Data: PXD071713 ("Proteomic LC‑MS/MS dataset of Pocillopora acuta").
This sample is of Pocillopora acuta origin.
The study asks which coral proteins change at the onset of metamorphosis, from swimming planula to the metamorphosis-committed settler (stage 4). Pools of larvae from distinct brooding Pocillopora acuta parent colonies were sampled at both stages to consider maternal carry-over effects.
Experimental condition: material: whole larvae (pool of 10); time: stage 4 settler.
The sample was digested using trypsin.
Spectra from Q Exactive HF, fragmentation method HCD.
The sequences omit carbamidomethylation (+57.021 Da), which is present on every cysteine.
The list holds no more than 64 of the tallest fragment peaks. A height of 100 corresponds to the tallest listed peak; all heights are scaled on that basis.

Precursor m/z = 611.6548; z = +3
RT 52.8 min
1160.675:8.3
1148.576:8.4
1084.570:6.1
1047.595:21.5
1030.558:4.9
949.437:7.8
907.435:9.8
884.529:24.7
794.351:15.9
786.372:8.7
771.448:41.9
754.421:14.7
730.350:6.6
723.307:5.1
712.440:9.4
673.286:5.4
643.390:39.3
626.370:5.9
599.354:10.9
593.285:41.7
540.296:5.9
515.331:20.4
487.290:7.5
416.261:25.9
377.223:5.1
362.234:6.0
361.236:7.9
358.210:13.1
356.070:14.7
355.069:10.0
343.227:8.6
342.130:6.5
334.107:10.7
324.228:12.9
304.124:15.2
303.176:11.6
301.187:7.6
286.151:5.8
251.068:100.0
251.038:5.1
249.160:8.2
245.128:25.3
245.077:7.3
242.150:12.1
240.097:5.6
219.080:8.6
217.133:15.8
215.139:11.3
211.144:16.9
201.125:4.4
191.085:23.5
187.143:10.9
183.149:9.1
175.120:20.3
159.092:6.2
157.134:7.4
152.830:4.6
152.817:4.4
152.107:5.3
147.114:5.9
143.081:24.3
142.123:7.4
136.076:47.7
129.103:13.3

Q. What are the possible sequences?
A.
* SMDEPLLYLQQVLQR 99%

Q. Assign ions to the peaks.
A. immonium Y 136.076, y1 175.120, a2 191.085, b2 219.080, y2-NH3 286.151, y2 303.176, internal-PLL 324.228, b3 334.107, internal-DEP 342.130, y3 416.261, internal-PLLY 487.290, y4 515.331, y5 643.390, b6 673.286, y6-NH3 754.421, y6 771.448, b7 786.372, y7 884.529, b8 949.437, y8-NH3 1030.558, y8 1047.595, y9 1160.675

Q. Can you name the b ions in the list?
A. b2, b3, b6, b7 and b8.

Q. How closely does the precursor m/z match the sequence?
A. -4.2 ppm, based on a calculated m/z of 611.6573.

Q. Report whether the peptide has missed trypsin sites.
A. No missed cleavages.